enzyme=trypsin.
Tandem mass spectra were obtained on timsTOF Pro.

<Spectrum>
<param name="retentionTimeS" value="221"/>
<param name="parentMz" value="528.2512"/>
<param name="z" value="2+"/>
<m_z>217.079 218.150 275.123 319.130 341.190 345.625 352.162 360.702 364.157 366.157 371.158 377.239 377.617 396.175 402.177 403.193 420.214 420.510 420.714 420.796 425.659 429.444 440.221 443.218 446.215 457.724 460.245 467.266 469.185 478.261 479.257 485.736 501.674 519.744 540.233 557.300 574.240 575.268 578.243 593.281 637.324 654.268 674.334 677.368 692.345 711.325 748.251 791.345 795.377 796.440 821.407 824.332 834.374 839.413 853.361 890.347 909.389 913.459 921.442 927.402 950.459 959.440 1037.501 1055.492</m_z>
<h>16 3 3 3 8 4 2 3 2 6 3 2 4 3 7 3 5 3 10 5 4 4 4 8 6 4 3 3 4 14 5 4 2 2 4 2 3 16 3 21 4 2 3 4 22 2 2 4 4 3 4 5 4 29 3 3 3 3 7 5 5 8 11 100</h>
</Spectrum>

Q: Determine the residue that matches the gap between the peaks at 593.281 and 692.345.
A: With a residue mass of 99.068, valine (V) matches the gap of 99.064.

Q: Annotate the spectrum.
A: b2 = 217.079; y3 = 341.190; internal VDH = 352.162; b3 = 364.157; y7++ = 420.214; y4-H2O = 460.245; y4 = 478.261; precursor-NH3++ = 519.744; y5-H2O = 575.268; b5 = 578.243; y5 = 593.281; y6-H2O = 674.334; y6 = 692.345; y7-H2O = 821.407; y7 = 839.413; b8 = 909.389; y8-H2O = 950.459; precursor = 1055.492

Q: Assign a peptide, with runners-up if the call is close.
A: SEFVDHHGK - confident

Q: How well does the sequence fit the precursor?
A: Error +4.4 ppm vs. calculated m/z 528.2489.

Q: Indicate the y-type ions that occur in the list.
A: y3, y4, y5, y6 and y7.